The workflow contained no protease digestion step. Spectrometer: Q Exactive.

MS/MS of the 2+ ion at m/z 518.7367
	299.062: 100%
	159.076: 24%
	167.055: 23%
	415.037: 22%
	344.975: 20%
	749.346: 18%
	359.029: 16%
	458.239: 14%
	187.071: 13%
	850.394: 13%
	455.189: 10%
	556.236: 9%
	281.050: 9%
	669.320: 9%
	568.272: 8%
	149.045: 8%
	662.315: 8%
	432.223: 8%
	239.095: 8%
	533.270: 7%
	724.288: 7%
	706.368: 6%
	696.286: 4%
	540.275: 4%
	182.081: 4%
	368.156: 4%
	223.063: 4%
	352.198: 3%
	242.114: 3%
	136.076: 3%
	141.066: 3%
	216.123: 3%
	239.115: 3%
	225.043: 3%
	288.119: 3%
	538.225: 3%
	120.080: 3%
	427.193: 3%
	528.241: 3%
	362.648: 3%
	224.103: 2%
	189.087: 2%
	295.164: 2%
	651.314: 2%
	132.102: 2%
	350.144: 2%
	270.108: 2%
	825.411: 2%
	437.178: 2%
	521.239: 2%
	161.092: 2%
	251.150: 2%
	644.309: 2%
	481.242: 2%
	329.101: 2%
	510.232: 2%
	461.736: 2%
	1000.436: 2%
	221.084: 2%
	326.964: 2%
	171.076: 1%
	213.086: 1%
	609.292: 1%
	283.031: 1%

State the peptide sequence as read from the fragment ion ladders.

Taking the precursor at m/z 518.7367 with its charge of 2+, we get a neutral mass of 1035.459 Da.

y ladder from the C-terminus, baseline water + proton = 19.018:
y1 182.081: +163.063 = Y
y2 295.164: +113.083 = L/I
y3 432.223: +137.059 = H
y4 533.270: +101.047 = T
y5 662.315: +129.045 = E
y6 749.346: +87.031 = S
y7 850.394: +101.048 = T
Interval from the last y ion to the full peptide (MH+): 186.07 = a gap that could be W, or A + D, or E + G

b series, N-terminal residue first, counted from a proton (1.007):
b(n) 187.071: +186.064 = a gap that could be W, or A + D, or E + G
b(n) 288.119: +101.048 = T

Combined: [186.064]TSETHLY. These steps give only the mass of each gap. Each L may be isoleucine.

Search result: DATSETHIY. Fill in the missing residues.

DA accounts for the 186.064 gap (calc. 186.064).
The peptide's calculated mass is 1035.451 Da.

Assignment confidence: 0.99
Matched peaks:
182.08 → y1+
295.16 → y2+
432.22 → y3+
533.27 → y4+
662.32 → y5+
749.35 → y6+
850.39 → y7+
187.07 → b2+
288.12 → b3+
644.31 → y5-H2O+
270.11 → b3-H2O+
724.29 → b7-H2O+
362.65 → b7-H2O++
159.08 → a2+
350.14 → int ETH-H2O
352.20 → int THI
368.16 → int ETH
455.19 → int SETH
481.24 → int ETHI
136.08 → immonium Y